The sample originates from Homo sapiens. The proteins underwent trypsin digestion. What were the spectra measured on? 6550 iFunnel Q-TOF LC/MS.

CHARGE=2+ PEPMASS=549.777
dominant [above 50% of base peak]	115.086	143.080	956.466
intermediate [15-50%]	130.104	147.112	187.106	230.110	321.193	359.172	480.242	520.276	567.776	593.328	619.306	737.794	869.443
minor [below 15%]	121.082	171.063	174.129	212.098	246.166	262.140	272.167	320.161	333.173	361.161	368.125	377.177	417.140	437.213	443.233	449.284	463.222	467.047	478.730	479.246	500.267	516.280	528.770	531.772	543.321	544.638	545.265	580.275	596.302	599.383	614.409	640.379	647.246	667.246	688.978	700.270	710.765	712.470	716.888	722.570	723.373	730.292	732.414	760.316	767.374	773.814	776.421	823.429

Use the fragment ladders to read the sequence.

The neutral mass calculated from the precursor m/z 549.777 and charge 2+ is 1097.539 Da.

The y series is read from the C-terminus and starts from water plus a proton (19.018):
y1 147.112: +128.094 = K
y2 262.140: +115.028 = D
y3 333.173: +71.033 = A
y4 480.242: +147.069 = F
y5 593.328: +113.086 = L/I
y7 869.443: +276.115 = a gap, perhaps E + F
y8 956.466: +87.023 = S
Beyond the last y ion, up to the whole peptide (MH+): 142.08 = a gap consistent with A + A

Starting from a proton (1.007), the b series reads from the N-terminus:
b? 143.080: +142.073 = a gap consistent with A + A
b? 230.110: +87.030 = S
b? 377.177: +147.067 = F
b? 619.306: +242.129 = a gap, perhaps E + L/I, or K + N

Across the two ladders, b 377.177 to the complement of y 593.328: 129.05 = E

So far the sequence reads [gap 142.073]SFELFADK, with masses in place of the unread parts. I and L are not distinguished.

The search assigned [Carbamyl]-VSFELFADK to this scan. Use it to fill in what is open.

142.073 Da is [Carbamyl]-V, whose residues add up to 142.074.
Whole peptide: calculated 1097.539 Da, measured 1097.539.

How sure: very likely, 90%
Interpreted peaks: 115.086: a1, 143.080: b1, 147.112: y1, 212.098: b2-H2O, 230.110: b2, 262.140: y2, 333.173: y3, 359.172: b3-H2O, 377.177: b3, 463.222: y4-NH3, 478.730: y8(2+), 480.242: y4, 593.328: y5, 619.306: b5, 869.443: y7, 956.466: y8